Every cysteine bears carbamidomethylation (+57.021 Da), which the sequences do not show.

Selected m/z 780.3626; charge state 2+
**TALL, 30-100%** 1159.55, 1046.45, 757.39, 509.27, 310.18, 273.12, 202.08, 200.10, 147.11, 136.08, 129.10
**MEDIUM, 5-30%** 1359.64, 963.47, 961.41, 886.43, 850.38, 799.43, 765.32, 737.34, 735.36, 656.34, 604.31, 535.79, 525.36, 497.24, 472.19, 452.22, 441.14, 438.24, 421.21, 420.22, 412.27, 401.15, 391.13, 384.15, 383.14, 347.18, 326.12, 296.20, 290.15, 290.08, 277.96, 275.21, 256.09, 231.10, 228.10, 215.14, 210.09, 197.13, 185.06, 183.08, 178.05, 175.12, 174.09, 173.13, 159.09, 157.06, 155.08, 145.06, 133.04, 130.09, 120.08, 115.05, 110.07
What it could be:
- SNAQLCETFAQYK - 0.99
Chemical formula: C67H102N18O23S; Precursor mass error: +1.3 ppm; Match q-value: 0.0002; Protein match: Annexin (RRG08_040807, A0AAE1A0F4); Location: 209-221; Species: Elysia crispata; Precursor neutral mass: 1558.711 Da; Residues whose order the peaks leave open: S1-N2
Interpreted peaks:
- 120.08: immonium F
- 129.10: y1-18
- 130.09: y1-17
- 133.04: immonium C(cam)
- 136.08: immonium Y
- 147.11: y1
- 174.09: a2
- 185.06: b2-17
- 200.10: internal AQ
- 202.08: b2
- 231.10: internal ET
- 256.09: b3-17
- 273.12: b3
- 290.08: internal CE
- 310.18: y2
- 384.15: b4-17
- 391.13: internal CET
- 420.22: y3-18
- 421.21: y3-17
- 438.24: y3
- 497.24: b5-17
- 509.27: y4
- 656.34: y5
- 757.39: y6
- 886.43: y7
- 1046.45: y8
- 1159.55: y9

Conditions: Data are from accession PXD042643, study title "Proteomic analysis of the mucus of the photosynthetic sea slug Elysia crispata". Taxonomy: Elysia crispata. The sample: material: mucus; time: adult. Digestion: trypsin. The fragmentation method was HCD, and the measurements were made on Q Exactive.